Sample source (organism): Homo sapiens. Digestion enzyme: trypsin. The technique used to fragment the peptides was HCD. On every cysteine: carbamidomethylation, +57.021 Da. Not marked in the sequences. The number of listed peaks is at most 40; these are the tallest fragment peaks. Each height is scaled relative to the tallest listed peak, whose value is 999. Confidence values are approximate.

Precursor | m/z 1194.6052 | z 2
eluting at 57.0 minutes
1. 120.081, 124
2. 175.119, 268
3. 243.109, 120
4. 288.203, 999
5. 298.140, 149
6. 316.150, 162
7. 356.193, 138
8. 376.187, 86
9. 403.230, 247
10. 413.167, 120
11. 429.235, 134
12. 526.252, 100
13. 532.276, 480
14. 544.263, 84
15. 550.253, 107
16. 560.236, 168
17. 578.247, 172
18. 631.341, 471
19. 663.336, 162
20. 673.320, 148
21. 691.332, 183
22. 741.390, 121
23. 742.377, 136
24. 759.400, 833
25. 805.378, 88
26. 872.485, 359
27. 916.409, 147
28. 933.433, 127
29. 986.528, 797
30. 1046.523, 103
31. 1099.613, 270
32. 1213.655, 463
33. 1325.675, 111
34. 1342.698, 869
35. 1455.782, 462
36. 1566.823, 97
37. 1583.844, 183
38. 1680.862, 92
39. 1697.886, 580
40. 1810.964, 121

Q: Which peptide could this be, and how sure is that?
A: FDN[Deamidated]SLINQIENLNIQVEDIR (almost certain, 99%)

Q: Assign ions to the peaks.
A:
175.119 y(1)
288.203 y(2)
403.230 y(3)
532.276 y(4)
631.341 y(5)
759.400 y(6)
872.485 y(7)
986.528 y(8)
1099.613 y(9)
1213.655 y(10)
1342.698 y(11)
1455.782 y(12)
1583.844 y(13)
1697.886 y(14)
1810.964 y(15)
578.247 b(5)
691.332 b(6)
805.378 b(7)
933.433 b(8)
1046.523 b(9)
741.390 y(6)-H2O
742.377 y(6)-NH3
1325.675 y(11)-NH3
663.336 y(11)-NH3^2+
1566.823 y(13)-NH3
1680.862 y(14)-NH3
560.236 b(5)-H2O
673.320 b(6)-H2O
916.409 b(8)-NH3
550.253 a(5)
243.109 int NQ
298.140 int N[Deamidated]SL-H2O
316.150 int N[Deamidated]SL
356.193 int INQ
429.235 int N[Deamidated]SLI
120.081 F immonium

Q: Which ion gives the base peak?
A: The peak at m/z 288.203 is assigned to y(2), which represents the last 2 residues (IR), charge 1+.

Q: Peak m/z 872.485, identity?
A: You are looking at y(7) at m/z 872.485, which corresponds to the last 7 residues (IQVEDIR), charge 1+.